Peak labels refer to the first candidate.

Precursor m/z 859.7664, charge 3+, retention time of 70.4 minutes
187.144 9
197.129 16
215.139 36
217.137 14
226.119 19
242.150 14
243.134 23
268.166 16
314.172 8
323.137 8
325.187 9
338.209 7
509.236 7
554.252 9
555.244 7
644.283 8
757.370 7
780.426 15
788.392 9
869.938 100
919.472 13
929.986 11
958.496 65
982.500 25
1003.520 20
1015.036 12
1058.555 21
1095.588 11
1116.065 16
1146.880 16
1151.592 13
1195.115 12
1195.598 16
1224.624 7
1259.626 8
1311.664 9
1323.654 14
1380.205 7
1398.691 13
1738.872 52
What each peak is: y7 (780.426) | y9 (982.500) | y10 (1095.588) | y11 (1224.624) | y12 (1311.664) | y13 (1398.691) | y17 (1738.872) | y17 2+ (869.938) | y18 2+ (919.472) | y20 2+ (1003.520) | b2 (243.134) | b3 (314.172) | b6-H2O (554.252) | b6-NH3 (555.244) | a2 (215.139) | int VP (197.129) | int GPA (226.119) | int PAV (268.166) | int GPAV (325.187)
Possible sequences:
1. ELASNGPAVPATASSEIMASAAKEFK [0.90]
Modifications: none; Elemental formula: C111H181N29O39S; Theoretical neutral mass: 2576.2792 Da; Precursor mass error: -0.7 ppm; Matched intensity: 58%; From protein: E3 ubiquitin-protein ligase Topors (Topors, Q80Z37); Protein positions: 52-77; Species: Mus musculus; Measured neutral mass: 2576.277 Da

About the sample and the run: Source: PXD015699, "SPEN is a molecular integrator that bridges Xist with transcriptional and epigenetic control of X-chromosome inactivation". The sample was sourced from Mus musculus. The sample: material: nuclear extract; extract: GFP-trap immunoprecipitate. Protein digestion was performed with trypsin. Measured on Q Exactive HF-X (HCD).